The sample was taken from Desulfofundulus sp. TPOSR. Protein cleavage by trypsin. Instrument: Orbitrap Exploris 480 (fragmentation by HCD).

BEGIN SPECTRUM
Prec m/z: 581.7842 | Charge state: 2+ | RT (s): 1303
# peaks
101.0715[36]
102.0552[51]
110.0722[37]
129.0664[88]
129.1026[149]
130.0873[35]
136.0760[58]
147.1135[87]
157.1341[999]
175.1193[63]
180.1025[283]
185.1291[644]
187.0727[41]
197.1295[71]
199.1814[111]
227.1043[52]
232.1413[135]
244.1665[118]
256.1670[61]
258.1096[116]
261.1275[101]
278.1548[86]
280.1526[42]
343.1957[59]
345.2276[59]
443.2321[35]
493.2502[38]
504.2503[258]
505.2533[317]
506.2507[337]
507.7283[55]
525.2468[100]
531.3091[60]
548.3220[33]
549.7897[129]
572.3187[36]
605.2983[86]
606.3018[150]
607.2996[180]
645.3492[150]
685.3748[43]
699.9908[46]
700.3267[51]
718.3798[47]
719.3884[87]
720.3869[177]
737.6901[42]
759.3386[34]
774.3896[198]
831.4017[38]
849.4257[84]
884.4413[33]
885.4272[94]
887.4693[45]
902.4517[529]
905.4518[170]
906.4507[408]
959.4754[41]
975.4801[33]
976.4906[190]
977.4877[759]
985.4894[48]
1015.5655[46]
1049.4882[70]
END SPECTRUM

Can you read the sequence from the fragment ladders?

Precursor neutral mass is 1161.554 Da (m/z 581.7842, charge state 2+).

Beginning at water plus a proton (19.018), read the y ions from the C-terminus:
y1 175.1193: +156.1015 = R
y2 232.1413: +57.0220 = G
y3 345.2276: +113.0863 = L/I
y4 531.3091: +186.0815 = W
y5 645.3492: +114.0401 = N
y6 774.3896: +129.0404 = E
y7 902.4517: +128.0621 = Q
y8 1049.4882: +147.0365 = M(+15.99)
Going from the last y ion to the whole peptide (MH+): 113.07 = L/I

Peptide match IM(+15.99)QENWIGR; calc. mass 1161.560 Da. Telling L from I takes more than these masses.

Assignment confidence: fairly confident
Interpreted peaks:
101.07	immonium Q
102.06	immonium E
175.12	y1
197.13	b2-CH4SO
232.14	y2
261.13	b2
345.23	y3
493.25	y8-CH4SO^2
525.25	y8^2
531.31	y4
549.79	parent-CH4SO^2
645.35	y5
774.39	y6
884.44	y7-H2O
885.43	y7-NH3
902.45	y7
985.49	y8-CH4SO
1049.49	y8
Likely co-fragmented peptide: ALAGEITPEMK, charge 2, m/z 580.31; its peaks: y1 147.11, b2 185.13, b3 256.17, y2 278.15, y4 504.25, y5 605.30, y6 718.38, y9 975.48